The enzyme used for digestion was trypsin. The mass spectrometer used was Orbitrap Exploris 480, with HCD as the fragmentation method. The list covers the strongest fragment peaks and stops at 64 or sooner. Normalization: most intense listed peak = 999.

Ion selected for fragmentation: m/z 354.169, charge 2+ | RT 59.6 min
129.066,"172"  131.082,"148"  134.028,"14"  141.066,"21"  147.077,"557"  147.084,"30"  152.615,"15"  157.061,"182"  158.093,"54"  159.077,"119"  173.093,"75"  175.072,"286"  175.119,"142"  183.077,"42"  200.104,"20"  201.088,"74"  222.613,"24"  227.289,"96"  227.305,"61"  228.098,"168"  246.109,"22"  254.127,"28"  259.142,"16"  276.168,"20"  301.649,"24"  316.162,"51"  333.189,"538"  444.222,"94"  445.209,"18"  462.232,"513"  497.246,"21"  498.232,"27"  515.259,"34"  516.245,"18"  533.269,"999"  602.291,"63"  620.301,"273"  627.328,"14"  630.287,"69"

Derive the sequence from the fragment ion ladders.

A precursor at m/z 354.169 with charge 2+ means a neutral mass of 706.323 Da.

We read the y series from the C-terminus, starting from water plus a proton (19.018):
y1 175.119: +156.101 = R
y2 276.168: +101.049 = T
y3 333.189: +57.021 = G
y4 462.232: +129.043 = E
y5 533.269: +71.037 = A
y6 620.301: +87.032 = S
Gap from the last y ion to MH+: 87.03 = S

b series, read from the N-terminus, starting from a proton (1.007):
b2 175.072: +174.065 = perhaps S + S
b3 246.109: +71.037 = A

The matching sequence is SSAEGTR, which has a calculated mass of 706.325 Da.

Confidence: confident, 99%
What each peak is: int(SA-CO) at 131.082 | int(SA-H2O) at 141.066 | a2 at 147.077 | b2-H2O at 157.061 | y1-NH3 at 158.093 | int(SA) at 159.077 | int(AE-CO) at 173.093 | b2 at 175.072 | y1 at 175.119 | int(AE-H2O) at 183.077 | int(AE) at 201.088 | y4-H2O++ at 222.613 | b3-H2O at 228.098 | b3 at 246.109 | y2-NH3 at 259.142 | y2 at 276.168 | y6-H2O++ at 301.649 | y3-NH3 at 316.162 | y3 at 333.189 | y4-H2O at 444.222 | y4-NH3 at 445.209 | y4 at 462.232 | y5-H2O at 515.259 | y5-NH3 at 516.245 | y5 at 533.269 | y6-H2O at 602.291 | y6 at 620.301